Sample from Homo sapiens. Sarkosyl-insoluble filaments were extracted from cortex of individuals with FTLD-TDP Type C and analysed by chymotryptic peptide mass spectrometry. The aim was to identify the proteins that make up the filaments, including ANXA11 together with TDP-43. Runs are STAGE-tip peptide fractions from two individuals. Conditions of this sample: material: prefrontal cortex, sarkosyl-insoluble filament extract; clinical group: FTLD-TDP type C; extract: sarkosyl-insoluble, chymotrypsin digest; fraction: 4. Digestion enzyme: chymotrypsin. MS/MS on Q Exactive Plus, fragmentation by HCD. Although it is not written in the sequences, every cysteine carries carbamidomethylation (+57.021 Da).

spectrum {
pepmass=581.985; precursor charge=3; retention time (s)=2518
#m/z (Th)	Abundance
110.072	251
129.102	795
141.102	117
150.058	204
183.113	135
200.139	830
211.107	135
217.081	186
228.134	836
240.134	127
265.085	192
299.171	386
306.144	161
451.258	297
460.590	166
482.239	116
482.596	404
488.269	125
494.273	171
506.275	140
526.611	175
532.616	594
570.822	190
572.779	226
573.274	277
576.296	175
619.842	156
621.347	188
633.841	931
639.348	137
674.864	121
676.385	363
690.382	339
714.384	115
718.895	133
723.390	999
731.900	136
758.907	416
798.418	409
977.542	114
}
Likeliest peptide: NLAPADGKLSGSKAKTW, high
Bonds covered: 6 of 16
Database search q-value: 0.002
Species: Homo sapiens
Fragment assignments: 723.390 y14 2+, 228.134 b2, 200.139 a2, 758.907 y15 2+, 482.596 y14 3+, 299.171 b3, 306.144 y2, 506.275 y15 3+, 639.348 y12 2+, 211.107 b2-NH3, 240.134 internal APA, 674.864 y13 2+, 714.384 y14-H2O 2+, 977.542 y9